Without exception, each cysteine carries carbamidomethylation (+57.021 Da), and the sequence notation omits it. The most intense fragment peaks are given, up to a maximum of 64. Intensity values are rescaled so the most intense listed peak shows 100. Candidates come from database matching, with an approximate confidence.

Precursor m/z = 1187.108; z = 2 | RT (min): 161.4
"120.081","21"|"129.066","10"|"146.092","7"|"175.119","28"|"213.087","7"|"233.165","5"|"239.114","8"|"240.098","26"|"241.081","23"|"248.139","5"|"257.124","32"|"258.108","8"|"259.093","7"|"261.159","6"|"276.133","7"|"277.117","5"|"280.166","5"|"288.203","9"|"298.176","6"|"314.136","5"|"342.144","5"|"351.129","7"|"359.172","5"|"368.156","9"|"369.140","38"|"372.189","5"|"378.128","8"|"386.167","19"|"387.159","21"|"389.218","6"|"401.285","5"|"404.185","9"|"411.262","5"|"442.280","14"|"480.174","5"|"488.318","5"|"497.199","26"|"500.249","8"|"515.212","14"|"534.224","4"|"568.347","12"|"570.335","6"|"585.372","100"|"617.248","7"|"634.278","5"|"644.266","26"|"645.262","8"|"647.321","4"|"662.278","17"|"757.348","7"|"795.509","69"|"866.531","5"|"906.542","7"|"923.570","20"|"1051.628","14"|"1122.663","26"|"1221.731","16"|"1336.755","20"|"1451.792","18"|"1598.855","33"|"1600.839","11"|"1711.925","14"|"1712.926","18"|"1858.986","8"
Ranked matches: {"EEQQFIFDDVAQQPIPSLLR": "99%"}
Calculated mass: 2372.2012 Da; Share of listed intensity explained: 82%; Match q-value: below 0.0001; Protein match: Aminopeptidase N (pepN, B4EVC1); Location: 515-534; Organism: Proteus mirabilis; Measured neutral mass: 2372.201 Da; Order not shown by the fragments: P14-I15
Marked peaks: 120.081: Imm-F | 175.119: y1 | 233.165: int(FI-CO) | 240.098: int(EQ-H2O) | 241.081: b2-H2O | 248.139: int(QF-CO) | 257.124: int(QQ) | 258.108: int(EQ) | 259.093: b2 | 261.159: int(FI) | 276.133: int(QF) | 280.166: int(IPS-H2O) | 288.203: y2 | 298.176: int(IPS) | 368.156: int(EQQ-H2O) | 369.140: b3-H2O | 378.128: int(FDD) | 386.167: int(EQQ) | 389.218: int(QFI) | 401.285: y3 | 411.262: int(IPSL) | 488.318: y4 | 497.199: b4-H2O | 515.212: b4 | 568.347: y5-NH3 | 585.372: y5 | 644.266: b5-H2O | 645.262: b5-NH3 | 662.278: b5 | 757.348: b6-H2O | 795.509: y7 | 906.542: y8-NH3 | 923.570: y8 | 1051.628: y9 | 1122.663: y10 | 1221.731: y11 | 1336.755: y12 | 1451.792: y13 | 1598.855: y14 | 1711.925: y15 | 1712.926: y15 isotope | 1858.986: y16

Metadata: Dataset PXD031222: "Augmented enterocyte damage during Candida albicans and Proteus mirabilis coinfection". Organisms in this study: Candida albicans and Proteus mirabilis HI4320. Recorded for this sample: strain: HI4320; medium: KBM cell culture medium; treatment: none (unconditioned medium); time: 5 h. Protein digestion was performed with trypsin. Acquisition was done on Q Exactive HF.